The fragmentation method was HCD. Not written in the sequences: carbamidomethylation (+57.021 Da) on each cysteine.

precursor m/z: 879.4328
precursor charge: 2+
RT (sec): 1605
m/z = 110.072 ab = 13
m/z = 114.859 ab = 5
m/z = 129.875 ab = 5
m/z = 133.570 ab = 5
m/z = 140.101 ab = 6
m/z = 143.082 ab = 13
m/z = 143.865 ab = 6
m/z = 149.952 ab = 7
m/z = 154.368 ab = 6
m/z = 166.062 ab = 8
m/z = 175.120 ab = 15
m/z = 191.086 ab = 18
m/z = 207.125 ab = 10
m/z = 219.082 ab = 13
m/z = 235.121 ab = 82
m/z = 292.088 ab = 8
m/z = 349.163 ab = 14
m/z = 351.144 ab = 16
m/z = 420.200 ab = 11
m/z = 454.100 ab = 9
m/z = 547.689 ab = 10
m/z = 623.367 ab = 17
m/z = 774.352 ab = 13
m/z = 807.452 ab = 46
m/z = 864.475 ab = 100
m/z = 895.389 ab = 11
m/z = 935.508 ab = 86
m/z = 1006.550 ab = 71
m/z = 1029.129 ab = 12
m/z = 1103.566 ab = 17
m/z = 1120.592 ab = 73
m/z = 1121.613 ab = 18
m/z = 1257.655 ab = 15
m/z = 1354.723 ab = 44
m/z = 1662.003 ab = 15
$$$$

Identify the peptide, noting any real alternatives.
SMGQPHNAAGPSPHTLR [0.99]

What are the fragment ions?
864.475 → y8
935.508 → y9
235.121 → internal-PH
1120.592 → y11
1006.550 → y10
807.452 → y7
191.086 → a2
1103.566 → y11-NH3
623.367 → y5
1257.655 → y12
175.120 → y1
349.163 → internal-PHN
110.072 → immonium H
219.082 → b2
143.082 → internal-AA
420.200 → internal-GQPH
207.125 → internal-PH-CO

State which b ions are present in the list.
b2.

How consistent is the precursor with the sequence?
That is an error of +4.7 ppm, since the calculated m/z is 879.4286.

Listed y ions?
y1, y5, y7, y8, y9, y10, y11 and y12.